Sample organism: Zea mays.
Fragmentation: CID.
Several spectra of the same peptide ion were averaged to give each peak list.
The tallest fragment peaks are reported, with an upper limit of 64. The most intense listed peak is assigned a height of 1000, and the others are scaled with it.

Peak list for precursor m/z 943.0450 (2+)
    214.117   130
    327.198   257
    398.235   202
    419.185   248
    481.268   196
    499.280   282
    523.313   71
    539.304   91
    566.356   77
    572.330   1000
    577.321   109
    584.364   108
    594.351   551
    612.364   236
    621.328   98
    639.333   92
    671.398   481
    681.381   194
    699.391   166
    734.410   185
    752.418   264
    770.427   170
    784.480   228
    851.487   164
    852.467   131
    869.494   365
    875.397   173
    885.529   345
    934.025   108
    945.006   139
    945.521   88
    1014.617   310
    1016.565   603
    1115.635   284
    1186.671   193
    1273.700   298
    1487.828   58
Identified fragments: y6 at 572.330 | y7 +V at 671.398 | y8 +I at 784.480 | y9 +T at 885.529 | y10 +M at 1016.565 | y11 +V at 1115.635 | y12 +A at 1186.671 | y13 +S at 1273.700 | y15 +TL at 1487.828 | b2 +NV at 214.117 | b3 +L at 327.198 | b4 +A at 398.235 | b5 +T at 499.280 | b6 +L at 612.364 | b7 +S at 699.391 | b8 +A at 770.427 | b9 +V at 869.494 | b5-H2O at 481.268 | b6-H2O at 594.351 | b7-H2O at 681.381 | b8-H2O at 752.418 | b9-H2O at 851.487 | b9-NH3 at 852.467 | a6 at 584.364 | precursor-H2O²⁺ at 934.025
Assignment: NVLATLSAVMTIVPALGSK
Confidence: very high
Modifications: none
Calculated mass: 1884.0754 Da
Share of listed intensity explained: 81%
Backbone bonds with an ion: 12 of 18
Order not shown by the fragments: N1-V2, P14-K19